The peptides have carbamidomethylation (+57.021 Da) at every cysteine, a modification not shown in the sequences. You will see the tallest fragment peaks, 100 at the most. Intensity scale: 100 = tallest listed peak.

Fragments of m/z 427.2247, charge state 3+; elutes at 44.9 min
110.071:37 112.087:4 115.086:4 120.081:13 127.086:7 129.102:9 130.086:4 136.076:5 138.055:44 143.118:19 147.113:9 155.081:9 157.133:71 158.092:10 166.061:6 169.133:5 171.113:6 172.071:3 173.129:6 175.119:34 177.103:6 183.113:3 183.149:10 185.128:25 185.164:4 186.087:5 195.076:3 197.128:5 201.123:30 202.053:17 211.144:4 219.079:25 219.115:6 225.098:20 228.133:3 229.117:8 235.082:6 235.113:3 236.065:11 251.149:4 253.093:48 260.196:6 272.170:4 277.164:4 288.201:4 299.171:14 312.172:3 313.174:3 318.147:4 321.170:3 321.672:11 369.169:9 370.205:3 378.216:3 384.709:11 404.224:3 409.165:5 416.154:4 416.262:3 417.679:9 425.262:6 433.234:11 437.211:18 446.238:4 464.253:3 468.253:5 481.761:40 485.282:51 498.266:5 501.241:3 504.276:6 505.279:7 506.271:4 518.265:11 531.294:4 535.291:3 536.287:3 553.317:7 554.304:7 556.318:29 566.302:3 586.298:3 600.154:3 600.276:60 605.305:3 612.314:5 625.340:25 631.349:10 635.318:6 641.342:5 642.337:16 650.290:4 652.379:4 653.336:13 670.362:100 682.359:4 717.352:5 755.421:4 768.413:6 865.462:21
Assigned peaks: 175.119 = y1 +R | 404.224 = y4 +AGT | 518.265 = y5 +N | 631.349 = y6 +I | 768.413 = y7 +H | 384.709 = y7++ | 865.462 = y8 +P | 433.234 = y8++ | 481.761 = y9++ +P | 531.294 = y10++ +V | 219.079 = b2 +AM(ox) | 318.147 = b3 +V | 158.092 = y1-NH3 | 501.241 = y5-NH3 | 155.081 = b2-CH4SO | 110.071 = imm. H | 112.087 = imm. R-NH3
Candidate sequences:
#1 AM(ox)VPPHINAGTR (99%)
Modifications: oxidation on M2 | Formula: C54H90N18O16S | Calculated monoisotopic mass: 1278.6503 Da | Matched intensity: 21% | Bonds covered: 8 of 11 | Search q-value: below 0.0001 | Observed mass: 1278.652 Da | Order taken from the database: A1-M2, A9-T11

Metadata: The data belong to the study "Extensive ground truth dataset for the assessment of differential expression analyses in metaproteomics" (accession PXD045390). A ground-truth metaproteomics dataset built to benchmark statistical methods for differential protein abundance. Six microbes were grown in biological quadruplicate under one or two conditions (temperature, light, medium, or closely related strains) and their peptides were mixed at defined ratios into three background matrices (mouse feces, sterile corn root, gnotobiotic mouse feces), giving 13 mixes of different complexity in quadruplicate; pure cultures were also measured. Enzyme used for proteolysis: trypsin. Spectra from Orbitrap Exploris 480, fragmentation method HCD.